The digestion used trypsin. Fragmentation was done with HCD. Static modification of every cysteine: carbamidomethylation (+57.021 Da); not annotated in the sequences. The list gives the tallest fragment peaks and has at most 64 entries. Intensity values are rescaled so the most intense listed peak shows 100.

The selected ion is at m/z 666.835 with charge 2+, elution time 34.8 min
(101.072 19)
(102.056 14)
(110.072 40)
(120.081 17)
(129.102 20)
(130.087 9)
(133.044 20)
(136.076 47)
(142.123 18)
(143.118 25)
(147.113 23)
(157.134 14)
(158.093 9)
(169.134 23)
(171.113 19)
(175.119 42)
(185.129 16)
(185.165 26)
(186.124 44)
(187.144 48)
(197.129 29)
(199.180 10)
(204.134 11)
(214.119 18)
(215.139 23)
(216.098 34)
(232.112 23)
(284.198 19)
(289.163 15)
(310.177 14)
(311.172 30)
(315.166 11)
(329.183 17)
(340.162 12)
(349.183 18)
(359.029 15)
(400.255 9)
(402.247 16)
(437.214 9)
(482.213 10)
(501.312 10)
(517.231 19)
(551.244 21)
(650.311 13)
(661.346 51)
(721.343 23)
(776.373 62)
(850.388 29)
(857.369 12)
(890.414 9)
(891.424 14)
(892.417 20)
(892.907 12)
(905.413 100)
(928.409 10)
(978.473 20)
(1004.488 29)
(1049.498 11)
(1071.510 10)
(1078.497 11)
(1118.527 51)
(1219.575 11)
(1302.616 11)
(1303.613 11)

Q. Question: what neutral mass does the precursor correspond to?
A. Neutral mass = 2 × (m/z − 1.00728) = 1331.655 Da.

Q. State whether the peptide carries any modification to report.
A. No reportable modification.

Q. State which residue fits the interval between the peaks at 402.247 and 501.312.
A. The difference is 99.065, which corresponds to valine (V), residue mass 99.068.

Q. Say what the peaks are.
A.
immonium E: 102.056
immonium C(cam): 133.044
y1-NH3: 158.093
y1: 175.119
int. NV-CO: 186.124
a2: 187.144
b2-H2O: 197.129
int. NV: 214.119
b2: 215.139
int. TN: 216.098
y2: 289.163
b3-H2O: 311.172
int. TNV: 315.166
b3: 329.183
y3: 402.247
y4: 501.312
y5: 661.346
y6: 776.373
y7: 905.413
y8: 1004.488
y9: 1118.527
y10: 1219.575

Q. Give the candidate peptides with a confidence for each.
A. ITNVEDCVLNR (99%)